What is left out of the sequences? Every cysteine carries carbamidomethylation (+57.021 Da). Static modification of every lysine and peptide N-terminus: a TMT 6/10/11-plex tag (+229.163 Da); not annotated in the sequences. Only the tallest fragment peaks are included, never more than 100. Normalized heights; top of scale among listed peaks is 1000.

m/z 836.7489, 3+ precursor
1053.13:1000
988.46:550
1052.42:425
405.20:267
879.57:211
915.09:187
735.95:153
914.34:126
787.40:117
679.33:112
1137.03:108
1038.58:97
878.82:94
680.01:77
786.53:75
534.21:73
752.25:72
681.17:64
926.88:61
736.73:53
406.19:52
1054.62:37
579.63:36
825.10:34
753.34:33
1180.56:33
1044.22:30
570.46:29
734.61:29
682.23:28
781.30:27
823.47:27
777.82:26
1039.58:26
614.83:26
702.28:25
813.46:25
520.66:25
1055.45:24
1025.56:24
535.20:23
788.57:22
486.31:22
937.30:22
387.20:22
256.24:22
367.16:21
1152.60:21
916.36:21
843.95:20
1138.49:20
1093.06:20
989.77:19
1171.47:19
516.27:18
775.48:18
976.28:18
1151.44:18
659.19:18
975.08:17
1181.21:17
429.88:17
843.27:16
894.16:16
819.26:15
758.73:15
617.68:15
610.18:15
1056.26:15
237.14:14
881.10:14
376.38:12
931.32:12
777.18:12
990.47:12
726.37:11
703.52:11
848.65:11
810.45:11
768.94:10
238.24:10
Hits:
- AYHEQLSVAEITNAAFEPASM, firm
PTMs: only the fixed ones
Precursor error: +1.7 ppm
Bonds covered: 11 of 20
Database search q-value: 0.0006
Protein: Tubulin alpha chain (PAPYR_3322, A0ABQ8UMB2)
Neutral mass: 2507.225 Da
Cleavage: one end was not made by the enzyme
Stretches of unproven order: A1-L6, S7-A9, P18-A19, S20-M21
Peak assignments: 988.46 (b16^2), 1052.42 (b17^2), 405.20 (y4), 735.95 (b11^2), 914.34 (b15^2), 679.33 (b10^2), 1137.03 (b19^2), 1038.58 (y10), 878.82 (b14^2), 786.53 (b12^2), 534.21 (y5), 752.25 (y7), 406.19 (y4 iso1), 753.34 (y7 iso1), 823.47 (y8), 1039.58 (y10 iso1), 614.83 (b9^2), 535.20 (y5 iso1), 486.31 (b6^2), 937.30 (y9), 387.20 (y4-H2O)

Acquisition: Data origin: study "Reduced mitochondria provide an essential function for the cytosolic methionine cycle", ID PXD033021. This one is from Paratrimastix pyriformis. Recorded for this sample: material: cells; tmt channels: differential centrifugation subcellular fractions (LOPIT). Protein cleavage by trypsin. Spectra were recorded on Orbitrap Fusion using CID fragmentation. Fragments were measured at unit resolution, so match them within 0.5 m/z.